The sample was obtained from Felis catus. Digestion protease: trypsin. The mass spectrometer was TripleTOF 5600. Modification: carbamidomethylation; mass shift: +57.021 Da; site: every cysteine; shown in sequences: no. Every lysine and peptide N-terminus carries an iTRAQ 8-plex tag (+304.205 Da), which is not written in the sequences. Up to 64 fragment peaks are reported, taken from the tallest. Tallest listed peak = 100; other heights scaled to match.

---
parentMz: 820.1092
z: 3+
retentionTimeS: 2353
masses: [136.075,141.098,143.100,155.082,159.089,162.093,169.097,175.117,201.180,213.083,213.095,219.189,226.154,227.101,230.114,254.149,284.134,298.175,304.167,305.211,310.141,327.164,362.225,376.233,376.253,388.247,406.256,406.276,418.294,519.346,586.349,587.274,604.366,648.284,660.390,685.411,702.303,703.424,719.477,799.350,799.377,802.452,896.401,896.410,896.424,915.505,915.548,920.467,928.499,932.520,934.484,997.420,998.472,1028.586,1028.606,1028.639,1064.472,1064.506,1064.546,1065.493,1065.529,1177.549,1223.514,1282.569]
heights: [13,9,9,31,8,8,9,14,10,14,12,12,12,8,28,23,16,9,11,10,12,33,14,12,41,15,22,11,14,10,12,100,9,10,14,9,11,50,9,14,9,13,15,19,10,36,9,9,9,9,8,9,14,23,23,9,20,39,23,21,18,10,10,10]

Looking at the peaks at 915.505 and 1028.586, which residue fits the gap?
Gap 113.081: leucine or isoleucine (L/I), residue mass 113.084.

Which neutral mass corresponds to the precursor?
Computed: 2457.306 Da. Method: (m/z − 1.00728) × 3.

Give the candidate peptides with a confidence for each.
1) TPTVPDLPGVLPAPPDGPEER [0.99]

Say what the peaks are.
y(1) = 175.12 | y(2) = 304.17 | y(5) = 587.27 | y(6) = 702.30 | y(7) = 799.35 | y(8) = 896.41 | y(10) = 1064.51 | b(1) = 406.26 | b(3) = 604.37 | b(4) = 703.42 | b(6) = 915.51 | b(7) = 1028.59 | b(3)-H2O = 586.35 | b(4)-H2O = 685.41 | internal-PGV = 254.15 | internal-PTV = 298.18 | internal-PPD = 310.14 | whole tag = 305.21